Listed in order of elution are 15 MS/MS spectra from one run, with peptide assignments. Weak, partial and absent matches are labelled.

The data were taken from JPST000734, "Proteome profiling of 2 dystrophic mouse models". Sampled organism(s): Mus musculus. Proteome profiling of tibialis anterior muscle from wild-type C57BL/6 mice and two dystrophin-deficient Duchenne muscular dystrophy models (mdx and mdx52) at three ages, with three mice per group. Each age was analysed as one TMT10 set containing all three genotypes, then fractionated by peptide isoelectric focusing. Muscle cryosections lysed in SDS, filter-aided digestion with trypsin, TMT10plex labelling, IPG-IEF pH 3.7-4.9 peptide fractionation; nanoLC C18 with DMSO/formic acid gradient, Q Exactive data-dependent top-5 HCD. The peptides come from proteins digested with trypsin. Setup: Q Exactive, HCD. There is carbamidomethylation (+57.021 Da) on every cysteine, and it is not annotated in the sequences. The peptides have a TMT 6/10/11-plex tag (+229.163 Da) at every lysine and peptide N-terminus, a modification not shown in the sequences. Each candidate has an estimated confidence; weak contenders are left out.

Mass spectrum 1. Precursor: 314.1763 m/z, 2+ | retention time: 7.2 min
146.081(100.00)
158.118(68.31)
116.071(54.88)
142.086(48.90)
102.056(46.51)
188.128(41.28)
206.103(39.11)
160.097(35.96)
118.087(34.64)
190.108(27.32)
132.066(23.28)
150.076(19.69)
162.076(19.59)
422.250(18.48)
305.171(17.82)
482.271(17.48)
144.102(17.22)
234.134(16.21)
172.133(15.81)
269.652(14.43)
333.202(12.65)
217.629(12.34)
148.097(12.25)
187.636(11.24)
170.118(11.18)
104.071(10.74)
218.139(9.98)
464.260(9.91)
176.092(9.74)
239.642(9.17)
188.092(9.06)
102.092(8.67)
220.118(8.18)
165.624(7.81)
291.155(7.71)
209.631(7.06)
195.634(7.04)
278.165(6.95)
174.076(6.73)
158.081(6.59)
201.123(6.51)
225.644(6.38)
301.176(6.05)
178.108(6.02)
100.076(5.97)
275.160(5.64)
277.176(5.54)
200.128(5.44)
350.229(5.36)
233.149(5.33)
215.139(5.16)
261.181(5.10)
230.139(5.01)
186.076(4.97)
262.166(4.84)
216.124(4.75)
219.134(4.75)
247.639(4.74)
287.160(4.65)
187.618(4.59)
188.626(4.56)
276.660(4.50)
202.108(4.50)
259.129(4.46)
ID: no confident match

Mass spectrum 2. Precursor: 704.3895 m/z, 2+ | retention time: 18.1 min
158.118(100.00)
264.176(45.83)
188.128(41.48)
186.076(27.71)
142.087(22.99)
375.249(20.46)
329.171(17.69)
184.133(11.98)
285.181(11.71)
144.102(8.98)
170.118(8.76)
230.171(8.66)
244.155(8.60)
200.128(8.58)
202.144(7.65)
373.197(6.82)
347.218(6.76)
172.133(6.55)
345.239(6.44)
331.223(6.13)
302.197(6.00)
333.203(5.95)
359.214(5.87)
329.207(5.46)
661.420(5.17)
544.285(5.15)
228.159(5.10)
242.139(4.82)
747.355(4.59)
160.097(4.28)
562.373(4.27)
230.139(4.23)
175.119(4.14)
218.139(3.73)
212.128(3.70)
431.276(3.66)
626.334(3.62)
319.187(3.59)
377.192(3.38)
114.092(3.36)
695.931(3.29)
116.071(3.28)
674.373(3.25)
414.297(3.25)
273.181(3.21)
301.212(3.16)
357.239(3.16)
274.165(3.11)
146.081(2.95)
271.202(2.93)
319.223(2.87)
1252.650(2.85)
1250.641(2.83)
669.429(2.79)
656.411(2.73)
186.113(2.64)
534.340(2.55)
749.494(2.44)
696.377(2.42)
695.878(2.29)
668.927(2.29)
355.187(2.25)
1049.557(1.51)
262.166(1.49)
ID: EICDKER (80%)
Marked peaks: [(175.119, "y1"), (230.171, "intact tag"), (359.214, "b1"), (661.420, "y3"), (695.878, "p-NH3^2+"), (696.377, "p-NH3^2+ 13C"), (747.355, "b4"), (1049.557, "y6")]

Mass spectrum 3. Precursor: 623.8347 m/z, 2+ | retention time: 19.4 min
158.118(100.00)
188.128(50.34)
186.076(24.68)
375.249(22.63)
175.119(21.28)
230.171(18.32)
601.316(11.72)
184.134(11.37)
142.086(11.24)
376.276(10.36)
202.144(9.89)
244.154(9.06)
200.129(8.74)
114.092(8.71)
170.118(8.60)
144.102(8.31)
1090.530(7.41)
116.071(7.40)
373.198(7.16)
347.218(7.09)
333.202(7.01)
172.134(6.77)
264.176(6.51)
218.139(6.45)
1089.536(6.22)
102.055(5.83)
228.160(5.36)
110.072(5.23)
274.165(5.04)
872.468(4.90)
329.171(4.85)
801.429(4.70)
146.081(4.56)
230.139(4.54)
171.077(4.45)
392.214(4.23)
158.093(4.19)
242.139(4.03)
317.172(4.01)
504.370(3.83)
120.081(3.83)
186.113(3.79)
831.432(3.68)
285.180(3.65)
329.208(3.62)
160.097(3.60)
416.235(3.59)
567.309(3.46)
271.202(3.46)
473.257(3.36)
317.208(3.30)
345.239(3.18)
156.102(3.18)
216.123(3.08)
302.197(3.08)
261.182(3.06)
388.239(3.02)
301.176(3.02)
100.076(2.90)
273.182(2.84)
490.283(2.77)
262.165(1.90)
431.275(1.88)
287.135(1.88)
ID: GEGQLSAAER (90%)
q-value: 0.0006
Residues the ladder does not order: G1-E2, L5-S6, A8-E9
Marked peaks: [(102.055, "immonium E"), (158.093, "y1-NH3"), (175.119, "y1"), (230.171, "intact tag"), (287.135, "y2-NH3"), (388.239, "a2"), (416.235, "b2"), (473.257, "b3"), (601.316, "b4"), (801.429, "b6"), (831.432, "y8"), (872.468, "b7")]

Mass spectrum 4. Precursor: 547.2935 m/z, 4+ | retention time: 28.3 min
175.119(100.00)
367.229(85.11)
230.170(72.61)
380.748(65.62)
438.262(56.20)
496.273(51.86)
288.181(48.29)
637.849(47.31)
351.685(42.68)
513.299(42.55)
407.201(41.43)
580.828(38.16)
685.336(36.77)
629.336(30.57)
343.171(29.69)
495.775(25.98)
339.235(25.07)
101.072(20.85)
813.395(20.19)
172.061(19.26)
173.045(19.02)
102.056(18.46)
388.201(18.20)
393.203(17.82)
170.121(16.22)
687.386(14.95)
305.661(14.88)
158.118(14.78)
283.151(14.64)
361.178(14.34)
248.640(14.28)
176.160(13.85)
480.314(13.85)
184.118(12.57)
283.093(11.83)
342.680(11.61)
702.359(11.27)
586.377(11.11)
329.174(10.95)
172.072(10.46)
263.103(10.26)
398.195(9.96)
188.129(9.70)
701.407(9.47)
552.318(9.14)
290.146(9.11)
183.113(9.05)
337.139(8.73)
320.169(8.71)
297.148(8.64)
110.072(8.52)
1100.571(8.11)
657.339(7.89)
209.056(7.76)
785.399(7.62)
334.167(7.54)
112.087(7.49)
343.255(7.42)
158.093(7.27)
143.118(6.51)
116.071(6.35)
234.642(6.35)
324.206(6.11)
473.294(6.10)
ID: no peptide assigned

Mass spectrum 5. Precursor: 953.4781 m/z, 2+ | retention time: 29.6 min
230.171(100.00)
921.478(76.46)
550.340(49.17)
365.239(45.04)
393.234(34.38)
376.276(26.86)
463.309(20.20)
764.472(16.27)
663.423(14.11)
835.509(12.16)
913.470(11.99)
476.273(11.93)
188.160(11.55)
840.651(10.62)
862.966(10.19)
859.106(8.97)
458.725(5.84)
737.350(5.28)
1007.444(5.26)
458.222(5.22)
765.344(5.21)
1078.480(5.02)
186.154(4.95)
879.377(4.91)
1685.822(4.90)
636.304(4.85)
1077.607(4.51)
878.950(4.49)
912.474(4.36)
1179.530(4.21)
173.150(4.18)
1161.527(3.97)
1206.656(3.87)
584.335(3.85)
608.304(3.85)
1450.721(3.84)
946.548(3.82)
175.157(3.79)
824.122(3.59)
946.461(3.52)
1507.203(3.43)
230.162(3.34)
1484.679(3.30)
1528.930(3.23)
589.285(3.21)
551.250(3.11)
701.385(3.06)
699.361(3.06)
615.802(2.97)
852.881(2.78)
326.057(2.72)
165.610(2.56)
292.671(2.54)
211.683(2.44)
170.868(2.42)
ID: YM(+15.99)CENQATISSK (99%)
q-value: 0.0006
Residues the ladder does not order: M2-C3, N5-Q6
Marked peaks: [(230.171, "intact tag"), (365.239, "a1"), (376.276, "y1"), (393.234, "b1"), (463.309, "y2"), (476.273, "b2-CH4SO"), (550.340, "y3"), (636.304, "b3-CH4SO"), (663.423, "y4"), (764.472, "y5"), (765.344, "b4-CH4SO"), (835.509, "y6"), (921.478, "p-CH4SO^2+"), (946.548, "y7-NH3"), (1007.444, "b6-CH4SO"), (1077.607, "y8"), (1078.480, "b7-CH4SO"), (1179.530, "b8-CH4SO"), (1206.656, "y9")]

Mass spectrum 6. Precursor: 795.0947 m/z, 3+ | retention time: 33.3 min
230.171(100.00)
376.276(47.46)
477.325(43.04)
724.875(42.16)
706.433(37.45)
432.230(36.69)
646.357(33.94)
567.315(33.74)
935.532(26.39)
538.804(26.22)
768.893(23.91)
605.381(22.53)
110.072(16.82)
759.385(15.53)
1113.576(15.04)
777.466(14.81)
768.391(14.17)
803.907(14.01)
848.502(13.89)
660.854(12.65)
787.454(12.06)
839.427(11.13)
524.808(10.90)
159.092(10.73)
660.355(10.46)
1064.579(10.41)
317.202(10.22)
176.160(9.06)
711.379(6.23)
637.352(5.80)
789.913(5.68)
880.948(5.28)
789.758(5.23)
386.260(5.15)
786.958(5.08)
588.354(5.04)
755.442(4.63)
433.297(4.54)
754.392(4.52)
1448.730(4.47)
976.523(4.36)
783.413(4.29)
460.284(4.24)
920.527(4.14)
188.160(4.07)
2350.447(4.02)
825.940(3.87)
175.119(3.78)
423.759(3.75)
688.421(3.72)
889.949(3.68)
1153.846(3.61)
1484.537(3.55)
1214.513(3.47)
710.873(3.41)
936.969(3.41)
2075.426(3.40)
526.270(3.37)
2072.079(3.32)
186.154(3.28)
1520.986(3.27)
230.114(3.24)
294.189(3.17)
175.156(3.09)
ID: SDKGTEGWESAATQTK (99%)
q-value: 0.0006
Residues the ladder does not order: K3-G4, T5-E6
Marked peaks: [(159.092, "immonium W"), (230.114, "TQ internal"), (230.171, "intact tag"), (294.189, "y3-H2O^2+"), (317.202, "b1"), (376.276, "y1"), (423.759, "b4^2+"), (432.230, "b2"), (477.325, "y2"), (538.804, "b6^2+"), (567.315, "b7^2+"), (588.354, "y3-NH3"), (605.381, "y3"), (660.355, "b8^2+"), (660.854, "b8^2+ 13C"), (688.421, "y4-H2O"), (706.433, "y4"), (724.875, "b9^2+"), (759.385, "b10-H2O^2+"), (768.391, "b10^2+"), (768.893, "b10^2+ 13C"), (777.466, "y5"), (803.907, "b11^2+"), (839.427, "b12^2+"), (848.502, "y6"), (880.948, "b13-H2O^2+"), (889.949, "b13^2+"), (935.532, "y7"), (976.523, "y14^2+"), (1064.579, "y8"), (1448.730, "b9")]

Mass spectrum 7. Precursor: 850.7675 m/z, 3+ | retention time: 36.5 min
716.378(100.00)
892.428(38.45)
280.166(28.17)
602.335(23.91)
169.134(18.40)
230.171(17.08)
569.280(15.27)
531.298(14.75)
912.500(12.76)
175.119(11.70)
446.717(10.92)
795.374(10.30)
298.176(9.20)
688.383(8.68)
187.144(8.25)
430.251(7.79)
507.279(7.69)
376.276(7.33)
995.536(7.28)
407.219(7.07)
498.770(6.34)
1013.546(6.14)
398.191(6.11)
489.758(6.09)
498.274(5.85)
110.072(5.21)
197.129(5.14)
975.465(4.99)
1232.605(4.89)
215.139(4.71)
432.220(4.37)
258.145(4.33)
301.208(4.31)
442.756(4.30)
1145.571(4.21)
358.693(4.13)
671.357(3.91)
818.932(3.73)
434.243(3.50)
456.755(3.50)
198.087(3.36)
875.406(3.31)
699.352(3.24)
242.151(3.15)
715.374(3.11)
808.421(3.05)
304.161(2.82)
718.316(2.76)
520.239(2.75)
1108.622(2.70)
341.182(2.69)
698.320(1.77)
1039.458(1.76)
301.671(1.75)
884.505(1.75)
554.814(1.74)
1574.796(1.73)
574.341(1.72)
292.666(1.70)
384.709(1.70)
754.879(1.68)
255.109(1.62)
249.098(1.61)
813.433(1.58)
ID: AETANPVTLQSGLM(+15.99)PPEHQER (99%)
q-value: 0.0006
Residues the ladder does not order: L9-L13
Marked peaks: [(110.072, "immonium H"), (169.134, "PV-CO internal"), (175.119, "y1"), (187.144, "TL-CO internal"), (197.129, "PV internal"), (215.139, "TL internal"), (230.171, "intact tag"), (242.151, "LQ internal"), (258.145, "SGL internal"), (280.166, "PVT-H2O internal"), (298.176, "PVT internal"), (301.208, "b1"), (304.161, "y2"), (398.191, "y6^2+"), (430.251, "b2"), (432.220, "y3"), (446.717, "y7^2+"), (520.239, "y8^2+"), (531.298, "b3"), (569.280, "y4"), (574.341, "a4"), (602.335, "b4"), (688.383, "a5"), (698.320, "y5"), (699.352, "b5-NH3"), (716.378, "b5"), (718.316, "PPEHQE internal"), (795.374, "y6"), (813.433, "b6"), (875.406, "y7-NH3"), (884.505, "a7"), (892.428, "y7"), (912.500, "b7"), (975.465, "y8-CH4SO"), (995.536, "b8-H2O"), (1013.546, "b8"), (1039.458, "y8"), (1108.622, "b9-H2O"), (1145.571, "y10-CH4SO"), (1232.605, "y11-CH4SO"), (1574.796, "y14-CH4SO")]

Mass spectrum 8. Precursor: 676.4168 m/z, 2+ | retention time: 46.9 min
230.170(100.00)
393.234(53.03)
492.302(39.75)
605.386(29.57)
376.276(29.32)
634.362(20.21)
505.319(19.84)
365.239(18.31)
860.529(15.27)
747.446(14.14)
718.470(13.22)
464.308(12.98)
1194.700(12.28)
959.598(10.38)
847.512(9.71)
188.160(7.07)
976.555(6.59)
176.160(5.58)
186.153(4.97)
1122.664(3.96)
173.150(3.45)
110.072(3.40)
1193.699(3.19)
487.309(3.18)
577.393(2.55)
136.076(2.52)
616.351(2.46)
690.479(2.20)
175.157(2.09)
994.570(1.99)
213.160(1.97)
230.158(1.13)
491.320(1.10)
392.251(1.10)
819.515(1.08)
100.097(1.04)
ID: YVLLEEK (99%)
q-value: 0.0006
Residues the ladder does not order: none
Marked peaks: [(136.076, "immonium Y"), (213.160, "VL internal"), (230.170, "intact tag"), (365.239, "a1"), (376.276, "y1"), (393.234, "b1"), (464.308, "a2"), (487.309, "y2-H2O"), (492.302, "b2"), (505.319, "y2"), (577.393, "a3"), (605.386, "b3"), (616.351, "y3-H2O"), (634.362, "y3"), (690.479, "a4"), (718.470, "b4"), (747.446, "y4"), (819.515, "a5"), (847.512, "b5"), (860.529, "y5"), (959.598, "y6"), (976.555, "b6")]

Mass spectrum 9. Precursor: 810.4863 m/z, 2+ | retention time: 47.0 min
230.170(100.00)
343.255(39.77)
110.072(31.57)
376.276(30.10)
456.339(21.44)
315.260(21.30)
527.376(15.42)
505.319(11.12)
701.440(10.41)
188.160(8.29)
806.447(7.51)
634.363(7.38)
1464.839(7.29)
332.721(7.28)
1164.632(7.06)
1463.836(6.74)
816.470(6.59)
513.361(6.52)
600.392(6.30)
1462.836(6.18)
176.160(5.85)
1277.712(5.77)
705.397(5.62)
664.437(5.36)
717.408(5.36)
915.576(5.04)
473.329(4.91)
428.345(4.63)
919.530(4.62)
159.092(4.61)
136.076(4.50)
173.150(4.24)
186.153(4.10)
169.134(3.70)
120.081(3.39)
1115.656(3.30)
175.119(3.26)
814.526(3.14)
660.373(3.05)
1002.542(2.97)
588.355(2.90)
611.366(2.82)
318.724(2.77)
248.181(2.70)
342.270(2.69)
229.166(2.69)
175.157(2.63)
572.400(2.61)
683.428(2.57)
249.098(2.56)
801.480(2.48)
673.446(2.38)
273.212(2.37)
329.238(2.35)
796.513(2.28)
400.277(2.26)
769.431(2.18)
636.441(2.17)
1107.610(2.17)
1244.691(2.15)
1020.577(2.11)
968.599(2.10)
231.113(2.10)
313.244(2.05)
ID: LLGSTLTAEEK (99%)
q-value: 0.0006
Residues the ladder does not order: none
Marked peaks: [(230.170, "intact tag"), (315.260, "a1"), (343.255, "b1"), (376.276, "y1"), (428.345, "a2"), (456.339, "b2"), (505.319, "y2"), (513.361, "b3"), (572.400, "a4"), (600.392, "b4"), (634.363, "y3"), (673.446, "a5"), (683.428, "b5-H2O"), (701.440, "b5"), (705.397, "y4"), (796.513, "b6-H2O"), (801.480, "p-H2O^2+"), (806.447, "y5"), (814.526, "b6"), (915.576, "b7"), (919.530, "y6"), (968.599, "b8-H2O"), (1020.577, "y7"), (1107.610, "y8"), (1115.656, "b9"), (1164.632, "y9"), (1244.691, "b10"), (1277.712, "y10")]

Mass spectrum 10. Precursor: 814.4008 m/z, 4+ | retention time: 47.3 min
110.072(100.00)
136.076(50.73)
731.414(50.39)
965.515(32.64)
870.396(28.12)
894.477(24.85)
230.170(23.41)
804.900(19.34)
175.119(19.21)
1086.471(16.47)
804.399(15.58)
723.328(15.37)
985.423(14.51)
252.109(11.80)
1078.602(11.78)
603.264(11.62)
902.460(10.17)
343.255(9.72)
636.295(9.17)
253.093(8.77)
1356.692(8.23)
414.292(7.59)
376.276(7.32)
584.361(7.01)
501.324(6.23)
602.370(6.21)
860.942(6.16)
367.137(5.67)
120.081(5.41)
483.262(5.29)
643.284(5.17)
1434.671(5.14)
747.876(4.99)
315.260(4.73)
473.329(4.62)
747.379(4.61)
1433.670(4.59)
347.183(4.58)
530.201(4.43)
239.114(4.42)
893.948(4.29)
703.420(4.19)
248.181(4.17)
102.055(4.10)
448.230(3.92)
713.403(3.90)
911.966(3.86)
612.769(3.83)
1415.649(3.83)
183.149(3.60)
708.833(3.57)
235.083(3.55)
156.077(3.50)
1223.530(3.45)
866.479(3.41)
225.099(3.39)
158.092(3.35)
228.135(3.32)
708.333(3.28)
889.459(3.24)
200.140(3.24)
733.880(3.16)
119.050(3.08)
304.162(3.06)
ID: LASTEYAIYDHNITPLHTDFSGSSTER (99%)
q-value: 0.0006
Residues the ladder does not order: Y9-D10, P15-L16, G22-T25
Marked peaks: [(102.055, "immonium E"), (110.072, "immonium H"), (120.081, "immonium F"), (136.076, "immonium Y"), (158.092, "y1-NH3"), (175.119, "y1"), (200.140, "NI-CO internal"), (225.099, "DH-CO internal"), (228.135, "NI internal"), (230.170, "intact tag"), (239.114, "HT internal"), (252.109, "HN internal"), (253.093, "DH internal"), (304.162, "y2"), (315.260, "a1"), (343.255, "b1"), (367.137, "DHN internal"), (414.292, "b2"), (473.329, "a3"), (501.324, "b3"), (530.201, "YDHN internal"), (584.361, "b4-H2O"), (602.370, "b4"), (603.264, "y11-H2O^2+"), (636.295, "y6"), (703.420, "a5"), (708.333, "y13-H2O^2+"), (708.833, "y13-H2O^2+ 13C"), (713.403, "b5-H2O"), (723.328, "y7"), (731.414, "b5"), (747.379, "b11^2+"), (747.876, "b11^2+ 13C"), (804.399, "b12^2+"), (804.900, "b12^2+ 13C"), (860.942, "b13^2+"), (866.479, "a6"), (870.396, "y8"), (894.477, "b6"), (902.460, "b14-H2O^2+"), (965.515, "b7"), (985.423, "y9"), (1078.602, "b8"), (1086.471, "y10"), (1223.530, "y11"), (1356.692, "b10"), (1415.649, "y13-H2O"), (1433.670, "y13"), (1434.671, "y13 13C")]

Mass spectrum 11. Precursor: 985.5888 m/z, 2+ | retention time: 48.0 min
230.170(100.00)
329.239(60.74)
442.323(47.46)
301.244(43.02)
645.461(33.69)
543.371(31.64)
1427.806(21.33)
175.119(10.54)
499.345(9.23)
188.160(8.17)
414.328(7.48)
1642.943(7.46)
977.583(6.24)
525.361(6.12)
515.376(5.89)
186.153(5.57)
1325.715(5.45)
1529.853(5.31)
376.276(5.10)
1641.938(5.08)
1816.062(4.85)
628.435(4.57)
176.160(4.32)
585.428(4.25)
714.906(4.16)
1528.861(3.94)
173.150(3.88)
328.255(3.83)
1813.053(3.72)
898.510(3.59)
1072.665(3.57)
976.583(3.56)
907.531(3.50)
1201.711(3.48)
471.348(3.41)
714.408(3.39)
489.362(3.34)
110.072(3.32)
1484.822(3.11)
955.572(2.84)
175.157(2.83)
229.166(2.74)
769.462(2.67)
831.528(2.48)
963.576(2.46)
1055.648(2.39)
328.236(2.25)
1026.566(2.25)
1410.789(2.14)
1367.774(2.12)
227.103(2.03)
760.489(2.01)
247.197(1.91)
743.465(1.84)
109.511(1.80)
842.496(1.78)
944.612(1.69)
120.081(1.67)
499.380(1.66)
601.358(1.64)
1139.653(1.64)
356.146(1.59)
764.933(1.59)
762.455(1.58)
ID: VLTPEEQLADKLR (99%)
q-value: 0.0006
Residues the ladder does not order: P4-E5, K11-L12
Marked peaks: [(175.119, "y1"), (227.103, "PE internal"), (230.170, "intact tag"), (301.244, "a1"), (329.239, "b1"), (356.146, "PEE internal"), (414.328, "a2"), (442.323, "b2"), (471.348, "KL internal"), (515.376, "a3"), (525.361, "b3-H2O"), (543.371, "b3"), (601.358, "y8^2+"), (628.435, "y3-NH3"), (645.461, "y3"), (714.408, "y10^2+"), (714.906, "y10^2+ 13C"), (743.465, "y4-NH3"), (760.489, "y4"), (764.933, "y11^2+"), (769.462, "b5"), (831.528, "y5"), (898.510, "b6"), (944.612, "y6"), (976.583, "p-H2O^2+"), (1026.566, "b7"), (1055.648, "y7-NH3"), (1072.665, "y7"), (1139.653, "b8"), (1201.711, "y8"), (1325.715, "b10"), (1410.789, "y10-NH3"), (1427.806, "y10"), (1528.861, "y11"), (1529.853, "y11 13C"), (1641.938, "y12"), (1642.943, "y12 13C")]

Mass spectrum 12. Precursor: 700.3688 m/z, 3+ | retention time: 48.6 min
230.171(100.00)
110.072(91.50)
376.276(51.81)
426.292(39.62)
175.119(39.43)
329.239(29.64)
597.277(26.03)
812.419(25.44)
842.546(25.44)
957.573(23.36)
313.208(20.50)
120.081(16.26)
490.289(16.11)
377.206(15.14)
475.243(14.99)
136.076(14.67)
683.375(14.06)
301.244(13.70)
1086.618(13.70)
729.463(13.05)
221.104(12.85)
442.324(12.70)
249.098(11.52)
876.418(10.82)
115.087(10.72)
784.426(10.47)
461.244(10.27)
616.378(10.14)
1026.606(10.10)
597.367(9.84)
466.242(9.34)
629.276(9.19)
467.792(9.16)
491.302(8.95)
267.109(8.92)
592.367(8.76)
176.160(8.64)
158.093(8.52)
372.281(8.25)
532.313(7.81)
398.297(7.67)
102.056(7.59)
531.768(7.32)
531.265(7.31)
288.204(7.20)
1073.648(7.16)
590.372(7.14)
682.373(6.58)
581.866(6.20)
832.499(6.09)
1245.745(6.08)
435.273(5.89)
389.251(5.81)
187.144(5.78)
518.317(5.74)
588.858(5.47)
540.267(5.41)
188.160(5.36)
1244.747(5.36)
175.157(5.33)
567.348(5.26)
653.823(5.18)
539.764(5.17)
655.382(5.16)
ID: M(+15.99)IPCEHEDLLNITLR (99%)
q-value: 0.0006
Residues the ladder does not order: P3-E5, N11-I12
Marked peaks: [(102.056, "immonium E"), (110.072, "immonium H"), (158.093, "y1-NH3"), (175.119, "y1"), (230.171, "intact tag"), (288.204, "y2"), (377.206, "b1"), (389.251, "y3"), (426.292, "b2-CH4SO"), (490.289, "b2"), (616.378, "y5"), (629.276, "b8^2+"), (683.375, "b4-CH4SO"), (729.463, "y6"), (812.419, "b5-CH4SO"), (842.546, "y7"), (876.418, "b5"), (957.573, "y8"), (1086.618, "y9")]

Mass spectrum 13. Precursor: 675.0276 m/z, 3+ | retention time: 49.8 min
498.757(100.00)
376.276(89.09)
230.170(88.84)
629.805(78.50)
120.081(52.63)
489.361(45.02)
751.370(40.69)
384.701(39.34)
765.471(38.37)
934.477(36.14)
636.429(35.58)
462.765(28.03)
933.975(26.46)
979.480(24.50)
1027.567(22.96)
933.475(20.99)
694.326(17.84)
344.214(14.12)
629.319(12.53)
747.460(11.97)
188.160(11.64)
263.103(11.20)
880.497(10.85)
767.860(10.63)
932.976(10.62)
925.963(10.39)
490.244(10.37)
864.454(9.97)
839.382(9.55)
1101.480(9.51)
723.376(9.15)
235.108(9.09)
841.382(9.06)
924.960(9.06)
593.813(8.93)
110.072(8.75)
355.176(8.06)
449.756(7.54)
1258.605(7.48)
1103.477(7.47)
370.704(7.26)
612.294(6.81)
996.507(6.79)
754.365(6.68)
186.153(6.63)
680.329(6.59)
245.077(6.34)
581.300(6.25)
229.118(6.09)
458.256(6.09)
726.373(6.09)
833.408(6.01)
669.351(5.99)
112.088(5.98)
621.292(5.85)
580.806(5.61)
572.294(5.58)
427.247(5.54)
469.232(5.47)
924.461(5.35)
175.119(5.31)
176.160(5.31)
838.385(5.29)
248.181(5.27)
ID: none found

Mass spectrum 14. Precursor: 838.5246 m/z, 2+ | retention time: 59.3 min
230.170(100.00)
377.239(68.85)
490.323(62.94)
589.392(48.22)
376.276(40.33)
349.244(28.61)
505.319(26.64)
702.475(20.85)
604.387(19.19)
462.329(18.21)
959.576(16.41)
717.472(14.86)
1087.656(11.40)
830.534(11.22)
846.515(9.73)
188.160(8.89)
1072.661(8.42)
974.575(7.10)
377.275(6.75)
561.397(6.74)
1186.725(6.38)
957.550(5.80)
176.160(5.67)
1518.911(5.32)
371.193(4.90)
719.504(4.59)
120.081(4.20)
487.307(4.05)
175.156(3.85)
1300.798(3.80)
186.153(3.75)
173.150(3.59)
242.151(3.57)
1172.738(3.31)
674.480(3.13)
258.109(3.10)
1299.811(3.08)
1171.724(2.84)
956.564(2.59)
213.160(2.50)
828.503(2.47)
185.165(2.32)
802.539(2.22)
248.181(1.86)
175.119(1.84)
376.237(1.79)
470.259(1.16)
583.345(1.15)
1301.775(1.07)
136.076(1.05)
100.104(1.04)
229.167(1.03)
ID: FIVLQELVEK (99%)
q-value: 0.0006
Residues the ladder does not order: none
Marked peaks: [(120.081, "immonium F"), (185.165, "IV-CO internal"), (213.160, "IV internal"), (230.170, "intact tag"), (242.151, "LQ internal"), (258.109, "QE internal"), (349.244, "a1"), (371.193, "LQE internal"), (376.276, "y1"), (377.239, "b1"), (462.329, "a2"), (470.259, "VLQE internal"), (487.307, "y2-H2O"), (490.323, "b2"), (505.319, "y2"), (561.397, "a3"), (589.392, "b3"), (604.387, "y3"), (674.480, "a4"), (702.475, "b4"), (717.472, "y4"), (802.539, "a5"), (828.503, "y5-H2O"), (830.534, "b5"), (846.515, "y5"), (956.564, "y6-H2O"), (957.550, "y6-NH3"), (959.576, "b6"), (974.575, "y6"), (1072.661, "b7"), (1087.656, "y7"), (1171.724, "b8"), (1186.725, "y8"), (1299.811, "y9")]

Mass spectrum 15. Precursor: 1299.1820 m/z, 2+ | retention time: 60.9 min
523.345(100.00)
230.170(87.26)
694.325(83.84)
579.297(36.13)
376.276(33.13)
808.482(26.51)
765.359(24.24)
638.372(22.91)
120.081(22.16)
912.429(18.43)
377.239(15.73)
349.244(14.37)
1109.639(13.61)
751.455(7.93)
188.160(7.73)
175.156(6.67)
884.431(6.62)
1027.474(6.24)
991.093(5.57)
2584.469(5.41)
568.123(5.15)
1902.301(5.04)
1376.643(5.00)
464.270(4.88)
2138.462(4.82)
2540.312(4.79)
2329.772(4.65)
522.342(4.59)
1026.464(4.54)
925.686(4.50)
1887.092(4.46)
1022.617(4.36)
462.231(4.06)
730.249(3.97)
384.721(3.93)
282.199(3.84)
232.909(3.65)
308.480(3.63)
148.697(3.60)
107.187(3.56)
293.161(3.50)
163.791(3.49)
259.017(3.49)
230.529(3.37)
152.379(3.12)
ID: FSDDAFNTTFISTIGIDFK (99%)
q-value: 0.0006
Residues the ladder does not order: T8-I11, T13-I14
Marked peaks: [(120.081, "immonium F"), (230.170, "intact tag"), (349.244, "a1"), (376.276, "y1"), (377.239, "b1"), (464.270, "b2"), (523.345, "y2"), (579.297, "b3"), (638.372, "y3"), (694.325, "b4"), (751.455, "y4"), (765.359, "b5"), (808.482, "y5"), (884.431, "a6"), (912.429, "b6"), (1022.617, "y7"), (1026.464, "b7"), (1109.639, "y8")]